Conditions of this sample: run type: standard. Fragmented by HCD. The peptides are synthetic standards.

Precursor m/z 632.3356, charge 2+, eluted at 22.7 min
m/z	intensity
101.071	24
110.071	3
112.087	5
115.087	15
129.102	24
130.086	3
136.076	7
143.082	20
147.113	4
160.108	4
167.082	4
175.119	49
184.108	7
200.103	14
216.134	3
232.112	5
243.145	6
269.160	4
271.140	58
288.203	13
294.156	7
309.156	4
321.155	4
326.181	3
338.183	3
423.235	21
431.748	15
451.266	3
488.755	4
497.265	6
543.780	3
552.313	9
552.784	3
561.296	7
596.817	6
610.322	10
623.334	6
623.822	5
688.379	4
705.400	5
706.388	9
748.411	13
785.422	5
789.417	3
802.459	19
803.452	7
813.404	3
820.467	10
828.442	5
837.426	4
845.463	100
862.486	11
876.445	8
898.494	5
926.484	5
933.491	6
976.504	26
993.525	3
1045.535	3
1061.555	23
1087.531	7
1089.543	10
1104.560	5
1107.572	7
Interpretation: AAQMPGRTLYR 99%
Modified residues: none | Chemical formula: C54H90N18O15S | Theoretical neutral mass: 1262.6554 Da | Error: +1.0 ppm | Bonds covered: 8 of 10 | Order not shown by the fragments: P5-R7
Interpreted peaks:
ion	m/z
Q immonium	101.07
R-NH3 immonium	112.09
a2	115.09
Y immonium	136.08
b2	143.08
y1	175.12
int(AQ)	200.10
a3	243.15
b3	271.14
y2-NH3	321.16
y2	338.18
y7-NH3++	423.24
y7++	431.75
y3	451.27
y8-NH3++	488.76
y8++	497.27
y4	552.31
y9-NH3++	552.78
y9++	561.30
y10++	596.82
p-H2O++	623.33
p-NH3++	623.82
int(PGRTLY)	688.38
y6-NH3	748.41
b8	813.40
y7-NH3	845.46
y7	862.49
a9	898.49
b9	926.48
y8-NH3	976.50
y8	993.53
a10	1061.56
b10	1089.54
y9-NH3	1104.56